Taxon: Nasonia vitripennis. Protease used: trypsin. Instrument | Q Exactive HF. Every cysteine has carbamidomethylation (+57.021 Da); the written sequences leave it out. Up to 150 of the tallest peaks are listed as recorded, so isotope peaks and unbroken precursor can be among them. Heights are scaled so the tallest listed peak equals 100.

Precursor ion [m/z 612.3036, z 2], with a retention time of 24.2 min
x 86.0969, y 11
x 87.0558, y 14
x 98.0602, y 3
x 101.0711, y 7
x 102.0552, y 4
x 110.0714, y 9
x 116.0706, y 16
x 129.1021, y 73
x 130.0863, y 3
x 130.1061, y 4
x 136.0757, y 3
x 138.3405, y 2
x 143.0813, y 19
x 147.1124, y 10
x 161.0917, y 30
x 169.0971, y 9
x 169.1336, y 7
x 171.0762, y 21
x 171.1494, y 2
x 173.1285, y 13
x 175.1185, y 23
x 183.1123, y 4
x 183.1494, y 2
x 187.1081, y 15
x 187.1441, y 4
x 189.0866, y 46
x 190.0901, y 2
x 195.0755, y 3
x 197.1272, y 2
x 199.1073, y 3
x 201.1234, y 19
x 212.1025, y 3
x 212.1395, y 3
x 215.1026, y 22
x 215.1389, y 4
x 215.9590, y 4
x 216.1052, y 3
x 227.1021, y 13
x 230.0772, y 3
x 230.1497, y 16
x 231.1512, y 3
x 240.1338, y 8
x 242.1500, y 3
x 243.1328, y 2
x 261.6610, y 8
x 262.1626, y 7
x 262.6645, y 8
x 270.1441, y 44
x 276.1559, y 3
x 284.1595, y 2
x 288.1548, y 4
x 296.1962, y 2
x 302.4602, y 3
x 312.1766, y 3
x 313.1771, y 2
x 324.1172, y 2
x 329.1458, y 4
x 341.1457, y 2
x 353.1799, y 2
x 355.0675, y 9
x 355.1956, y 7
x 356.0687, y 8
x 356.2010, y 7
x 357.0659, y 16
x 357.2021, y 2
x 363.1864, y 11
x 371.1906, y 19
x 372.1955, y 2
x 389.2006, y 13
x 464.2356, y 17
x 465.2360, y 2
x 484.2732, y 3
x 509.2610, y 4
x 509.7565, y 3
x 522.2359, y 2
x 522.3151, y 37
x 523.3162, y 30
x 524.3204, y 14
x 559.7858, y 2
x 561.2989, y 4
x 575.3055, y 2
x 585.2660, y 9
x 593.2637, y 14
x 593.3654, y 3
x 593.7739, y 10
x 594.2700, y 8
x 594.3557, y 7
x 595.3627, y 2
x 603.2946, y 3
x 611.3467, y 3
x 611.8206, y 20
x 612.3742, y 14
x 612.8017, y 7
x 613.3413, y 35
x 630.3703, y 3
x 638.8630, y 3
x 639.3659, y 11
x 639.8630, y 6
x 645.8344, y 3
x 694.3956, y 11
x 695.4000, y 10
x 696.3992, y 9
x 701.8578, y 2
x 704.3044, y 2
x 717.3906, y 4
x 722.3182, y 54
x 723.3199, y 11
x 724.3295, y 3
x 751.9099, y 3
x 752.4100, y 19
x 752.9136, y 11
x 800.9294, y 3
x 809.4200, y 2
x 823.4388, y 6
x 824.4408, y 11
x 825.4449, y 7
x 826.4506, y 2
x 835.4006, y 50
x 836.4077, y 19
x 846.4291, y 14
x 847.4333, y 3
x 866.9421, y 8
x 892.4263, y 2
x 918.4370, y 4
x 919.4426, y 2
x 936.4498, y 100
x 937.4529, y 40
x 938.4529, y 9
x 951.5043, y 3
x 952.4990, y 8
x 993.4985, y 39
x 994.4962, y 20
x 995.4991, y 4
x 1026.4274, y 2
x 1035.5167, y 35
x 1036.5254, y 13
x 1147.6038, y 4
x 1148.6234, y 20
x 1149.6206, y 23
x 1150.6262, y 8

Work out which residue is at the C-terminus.
K, lysine.

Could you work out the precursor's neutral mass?
The m/z less the proton mass (1.00728), all multiplied by 2, is 1222.593 Da.

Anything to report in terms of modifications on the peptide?
No modifications to list.

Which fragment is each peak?
147.11: y1 +K
276.16: y2 +E
363.19: y3 +S
464.24: y4 +T
722.32: y6 +EE
835.40: y7 +I
936.45: y8 +T
1035.52: y9 +V
189.09: b2 +ST
288.15: b3 +V
389.20: b4 +T
129.10: y1-H2O
130.09: y1-NH3
704.30: y6-H2O
918.44: y8-H2O
509.26: y9-H2O(2+)
559.79: y10-H2O(2+)
171.08: b2-H2O
270.14: b3-H2O
371.19: b4-H2O
484.27: b5-H2O
161.09: a2
603.29: precursor-H2O(2+)
173.13: internal TV-CO
183.11: internal TV-H2O
187.14: internal TI-CO
197.13: internal TI-H2O
201.12: internal TV
215.14: internal TI
243.13: internal IE
86.10: Imm-L/I
102.06: Imm-E
130.11: y1-H2O 13C
190.09: b2 13C
372.20: b4-H2O 13C
465.24: y4 13C
723.32: y6 13C
724.33: y6 13C2
836.41: y7 13C
919.44: y8-H2O 13C
937.45: y8 13C
938.45: y8 13C2
1036.53: y9 13C

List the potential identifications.
STVTIEETSEK
Estimated confidence: high

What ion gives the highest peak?
The peak at m/z 936.4498 comes from y8, that is, the last 8 residues (TIEETSEK), charge 1+.

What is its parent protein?
Translocator protein (100120467, A0A7M7G991), residues 163 to 173.

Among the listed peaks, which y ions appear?
y1, y2, y3, y4, y6, y7, y8 and y9.